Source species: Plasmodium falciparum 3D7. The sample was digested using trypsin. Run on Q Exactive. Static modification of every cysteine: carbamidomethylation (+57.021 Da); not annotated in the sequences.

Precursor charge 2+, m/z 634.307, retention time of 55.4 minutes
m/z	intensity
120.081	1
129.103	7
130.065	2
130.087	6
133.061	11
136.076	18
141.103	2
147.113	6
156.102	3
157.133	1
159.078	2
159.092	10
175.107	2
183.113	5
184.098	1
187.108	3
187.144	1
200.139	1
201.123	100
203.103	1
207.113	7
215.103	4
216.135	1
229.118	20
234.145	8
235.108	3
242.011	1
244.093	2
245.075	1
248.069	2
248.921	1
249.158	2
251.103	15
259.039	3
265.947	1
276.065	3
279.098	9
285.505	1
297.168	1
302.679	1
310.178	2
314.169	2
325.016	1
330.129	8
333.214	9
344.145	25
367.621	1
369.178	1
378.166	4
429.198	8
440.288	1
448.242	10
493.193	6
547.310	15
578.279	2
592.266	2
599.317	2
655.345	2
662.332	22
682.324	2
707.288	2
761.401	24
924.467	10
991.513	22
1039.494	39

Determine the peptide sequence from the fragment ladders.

With a charge of 2+, the precursor at m/z 634.307 amounts to 1266.599 Da as a neutral molecule.

y series, C-terminal end first, starting from the mass of water plus a proton (19.018):
y1 147.113: +128.095 = K
y2 234.145: +87.032 = S
y3 333.214: +99.069 = V
y4 448.242: +115.028 = D
y5 547.310: +99.068 = V
y6 662.332: +115.022 = D
y7 761.401: +99.069 = V
y8 924.467: +163.066 = Y
y9 1039.494: +115.027 = D
Beyond the last y ion, up to the whole peptide (MH+): 228.11 = a mass that would fit D + L/I, or E + V, or M + P

b ladder from the N-terminus, baseline proton = 1.007:
b2 229.118: +228.111 = a mass that would fit D + L/I, or E + V, or M + P
b3 344.145: +115.027 = D

Partial sequence: (228.111 Da)DYVDVDVSK.

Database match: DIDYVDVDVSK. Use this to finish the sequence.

228.111 = DI (calculated 228.111)
Whole peptide: calculated 1266.598 Da, measured 1266.599.

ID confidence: almost certain, 99%
Annotated peaks:
- 129.103: y1-H2O
- 130.087: y1-NH3
- 136.076: Imm-Y
- 147.113: y1
- 187.108: internal-VS
- 201.123: a2
- 215.103: internal-VD
- 216.135: y2-H2O
- 229.118: b2
- 234.145: y2
- 251.103: internal-DY-CO
- 279.098: internal-DY
- 314.169: internal-VDV
- 330.129: internal-DVD
- 333.214: y3
- 344.145: b3
- 378.166: internal-DYV
- 429.198: internal-VDVD
- 448.242: y4
- 493.193: internal-DYVD
- 547.310: y5
- 662.332: y6
- 761.401: y7
- 924.467: y8
- 1039.494: y9